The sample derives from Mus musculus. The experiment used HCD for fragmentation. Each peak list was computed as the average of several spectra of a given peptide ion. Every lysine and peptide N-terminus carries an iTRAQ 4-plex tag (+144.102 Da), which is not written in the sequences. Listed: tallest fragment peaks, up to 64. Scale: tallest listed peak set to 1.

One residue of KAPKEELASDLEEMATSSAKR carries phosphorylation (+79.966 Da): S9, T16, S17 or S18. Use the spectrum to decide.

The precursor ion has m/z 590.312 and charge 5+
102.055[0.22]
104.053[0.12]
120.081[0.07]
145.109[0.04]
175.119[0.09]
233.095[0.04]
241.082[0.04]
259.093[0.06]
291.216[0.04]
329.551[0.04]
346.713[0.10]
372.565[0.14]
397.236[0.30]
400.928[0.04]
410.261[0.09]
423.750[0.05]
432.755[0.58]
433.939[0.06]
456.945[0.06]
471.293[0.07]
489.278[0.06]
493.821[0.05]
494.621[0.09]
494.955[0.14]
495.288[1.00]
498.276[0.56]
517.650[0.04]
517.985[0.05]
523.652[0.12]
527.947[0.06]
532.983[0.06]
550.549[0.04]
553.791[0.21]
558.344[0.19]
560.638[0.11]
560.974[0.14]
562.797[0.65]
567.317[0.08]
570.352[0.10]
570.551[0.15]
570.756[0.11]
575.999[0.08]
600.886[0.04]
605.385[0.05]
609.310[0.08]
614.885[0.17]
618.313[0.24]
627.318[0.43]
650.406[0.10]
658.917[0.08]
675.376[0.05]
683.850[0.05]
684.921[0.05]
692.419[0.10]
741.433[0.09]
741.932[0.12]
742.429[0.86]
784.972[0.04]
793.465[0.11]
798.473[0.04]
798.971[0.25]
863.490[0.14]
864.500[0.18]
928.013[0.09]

Position of the modification: S9. Written out: KAPKEELAS[Phospho]DLEEMATSSAKR. With the modification on S9 there is a fit to y7++ at 432.755, y8++ at 498.276 and y9++ at 562.797; with it on T16 there is not. Take y7++ at 432.755, y8++ at 498.276 and y9++ at 562.797: this evidence fits S9 and not S17. The fragment evidence, y7++ at 432.755, y8++ at 498.276 and y9++ at 562.797, agrees with S9 but not with S18.

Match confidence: secure, 99%
Peak annotations: [(742.429, "b10-H3PO4++"), (562.797, "y9++"), (432.755, "y7++"), (498.276, "y8++"), (627.318, "y10++"), (397.236, "y6++"), (798.971, "b11-H3PO4++"), (618.313, "y10-H2O++"), (102.055, "imm E"), (553.791, "y9-H2O++"), (558.344, "b6++"), (864.500, "y7+"), (614.885, "b7++"), (863.490, "b12-H3PO4++"), (372.565, "b6+++"), (104.053, "imm M"), (793.465, "y6+"), (346.713, "y5++"), (692.419, "y5+"), (650.406, "b8++"), (741.433, "internal-PKEEL"), (410.261, "b7+++"), (928.013, "b13-H3PO4++"), (175.119, "y1+"), (433.939, "b8+++"), (259.093, "internal-EE"), (527.947, "b10+++"), (423.750, "y7-H2O++"), (493.821, "b5++"), (605.385, "y4+"), (684.921, "b9-H3PO4++"), (241.082, "internal-EE-H2O"), (145.109, "cleaved tag"), (329.551, "b5+++")]